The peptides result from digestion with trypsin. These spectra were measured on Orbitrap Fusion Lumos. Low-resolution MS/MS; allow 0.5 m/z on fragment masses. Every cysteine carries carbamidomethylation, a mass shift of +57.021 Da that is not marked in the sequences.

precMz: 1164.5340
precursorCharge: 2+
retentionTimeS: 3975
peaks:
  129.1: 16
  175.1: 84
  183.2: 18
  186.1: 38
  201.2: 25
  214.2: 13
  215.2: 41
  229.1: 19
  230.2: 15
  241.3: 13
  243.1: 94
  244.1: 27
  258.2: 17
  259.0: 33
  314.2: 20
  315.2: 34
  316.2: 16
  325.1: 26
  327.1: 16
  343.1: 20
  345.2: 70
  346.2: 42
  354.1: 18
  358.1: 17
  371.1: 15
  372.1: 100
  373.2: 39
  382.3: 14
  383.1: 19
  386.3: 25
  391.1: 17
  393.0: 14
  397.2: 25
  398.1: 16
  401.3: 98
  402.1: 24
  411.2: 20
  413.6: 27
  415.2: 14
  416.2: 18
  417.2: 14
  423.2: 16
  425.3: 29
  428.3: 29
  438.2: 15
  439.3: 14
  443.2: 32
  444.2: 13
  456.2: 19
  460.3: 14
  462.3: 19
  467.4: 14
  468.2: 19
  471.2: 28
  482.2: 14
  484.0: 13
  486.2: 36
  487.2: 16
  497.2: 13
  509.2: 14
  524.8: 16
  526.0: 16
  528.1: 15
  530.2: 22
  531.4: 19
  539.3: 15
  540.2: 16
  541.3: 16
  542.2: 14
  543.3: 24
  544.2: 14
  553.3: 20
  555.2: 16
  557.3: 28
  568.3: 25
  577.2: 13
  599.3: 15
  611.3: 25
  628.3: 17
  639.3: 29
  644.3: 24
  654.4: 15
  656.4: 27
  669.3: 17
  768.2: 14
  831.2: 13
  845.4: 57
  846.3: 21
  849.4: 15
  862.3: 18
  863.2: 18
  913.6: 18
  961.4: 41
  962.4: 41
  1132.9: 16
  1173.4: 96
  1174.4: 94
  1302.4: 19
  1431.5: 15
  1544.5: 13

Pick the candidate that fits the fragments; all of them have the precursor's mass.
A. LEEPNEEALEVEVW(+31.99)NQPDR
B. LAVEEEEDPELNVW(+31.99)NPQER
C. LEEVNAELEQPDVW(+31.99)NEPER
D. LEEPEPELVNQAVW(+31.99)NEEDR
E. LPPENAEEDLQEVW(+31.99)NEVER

Option C, LEEVNAELEQPDVW(+31.99)NEPER. Count of matched b and y ions: 4 for A, 3 for B, 11 for C, 3 for D and 2 for E.

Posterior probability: 90%
Assigned peaks: b3 372.1, y3 401.3, y9 1173.4, b2 243.1, y1 175.1, a2 215.2, y7 961.4, a4 443.2, b6-17 639.3, b4 471.2, a5 557.3, b6 656.4, b5-17 568.3, y5 644.3, y3 isotope 402.1, y4 530.2, y3-18 383.1, b3-18 354.1, y6 862.3, a6 628.3